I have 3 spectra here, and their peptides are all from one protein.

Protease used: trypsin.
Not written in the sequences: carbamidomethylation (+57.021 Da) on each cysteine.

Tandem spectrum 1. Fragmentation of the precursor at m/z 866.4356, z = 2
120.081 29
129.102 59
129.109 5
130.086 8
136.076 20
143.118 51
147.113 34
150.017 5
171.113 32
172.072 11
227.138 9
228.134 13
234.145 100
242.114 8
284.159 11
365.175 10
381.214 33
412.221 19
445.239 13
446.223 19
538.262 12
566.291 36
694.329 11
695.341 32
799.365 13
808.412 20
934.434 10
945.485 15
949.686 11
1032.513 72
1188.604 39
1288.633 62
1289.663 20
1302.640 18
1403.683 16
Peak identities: 147.113 (y1), 234.145 (y2), 381.214 (y3), 566.291 (y5), 695.341 (y6), 808.412 (y7), 945.485 (y8), 1032.513 (y9), 1188.604 (y11), 1302.640 (y12), 1403.683 (y13), 171.113 (b2), 228.134 (b3), 129.102 (y1-H2O), 130.086 (y1-NH3), 412.221 (b5-H2O), 143.118 (a2), 172.072 (int NG), 120.081 (imm(F))
Rank 1: GLGTTNGVSHLEANFSK
Posterior probability: 99%

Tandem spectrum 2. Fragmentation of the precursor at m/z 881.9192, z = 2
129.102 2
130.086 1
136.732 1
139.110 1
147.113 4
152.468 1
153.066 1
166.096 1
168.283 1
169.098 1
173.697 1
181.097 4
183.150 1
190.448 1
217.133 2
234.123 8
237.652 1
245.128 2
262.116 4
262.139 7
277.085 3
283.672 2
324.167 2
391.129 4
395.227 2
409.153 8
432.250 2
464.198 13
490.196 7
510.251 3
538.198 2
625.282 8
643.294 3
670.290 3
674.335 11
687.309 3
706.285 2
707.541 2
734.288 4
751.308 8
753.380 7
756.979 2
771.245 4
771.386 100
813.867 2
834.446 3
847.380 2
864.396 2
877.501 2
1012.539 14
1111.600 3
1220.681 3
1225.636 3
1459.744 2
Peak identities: 147.113 (y1), 262.139 (y2), 464.198 (y4), 674.335 (y6), 771.386 (y7), 1012.539 (y9), 1111.600 (y10), 1225.636 (y11), 262.116 (b2), 409.153 (b3), 538.198 (b4), 751.308 (b6), 864.396 (b7), 129.102 (y1-H2O), 130.086 (y1-NH3), 753.380 (y7-H2O), 687.309 (b6-CH4SO), 734.288 (b6-NH3), 234.123 (a2), 277.085 (int M(ox)E), 391.129 (int M(ox)EN), 395.227 (int PPIS), 490.196 (int M(ox)ENV), 625.282 (int PPISDD)
Rank 1: NFM(ox)ENVIQPPISDDK
Posterior probability: 99%

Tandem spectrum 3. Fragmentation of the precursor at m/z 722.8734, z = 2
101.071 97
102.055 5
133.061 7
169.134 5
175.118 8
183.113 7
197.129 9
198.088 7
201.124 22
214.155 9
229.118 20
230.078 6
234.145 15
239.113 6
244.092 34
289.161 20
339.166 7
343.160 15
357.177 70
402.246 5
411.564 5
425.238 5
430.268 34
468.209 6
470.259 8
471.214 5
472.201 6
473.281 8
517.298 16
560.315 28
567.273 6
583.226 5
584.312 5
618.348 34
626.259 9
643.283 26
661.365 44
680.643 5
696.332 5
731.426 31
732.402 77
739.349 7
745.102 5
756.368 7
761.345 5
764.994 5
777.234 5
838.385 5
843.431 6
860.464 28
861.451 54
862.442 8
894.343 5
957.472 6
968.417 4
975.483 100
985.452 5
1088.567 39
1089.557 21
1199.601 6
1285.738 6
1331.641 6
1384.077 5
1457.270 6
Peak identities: 175.118 (y1), 289.161 (y2), 402.246 (y3), 473.281 (y4), 560.315 (y5), 661.365 (y6), 732.402 (y7), 861.451 (y8), 975.483 (y9), 1088.567 (y10), 1331.641 (y12), 229.118 (b2), 357.177 (b3), 470.259 (b4), 843.431 (y8-H2O), 957.472 (y9-H2O), 1199.601 (y11-NH3), 339.166 (b3-H2O), 567.273 (b5-NH3), 201.124 (a2), 244.092 (int DQ), 101.071 (imm(Q)), 102.055 (imm(E))
Rank 1: IDQLNEATSAINR
Posterior probability: 99%

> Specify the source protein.
Cag pathogenicity island protein CagA (CagA, A0A097ZNM1, Helicobacter pylori).

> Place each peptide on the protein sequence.
NFMENVIQPPISDDK (145-159), GLGTTNGVSHLEANFSK (523-539), IDQLNEATSAINR (917-929).

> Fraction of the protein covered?
Coverage 4% (45/1177 residues).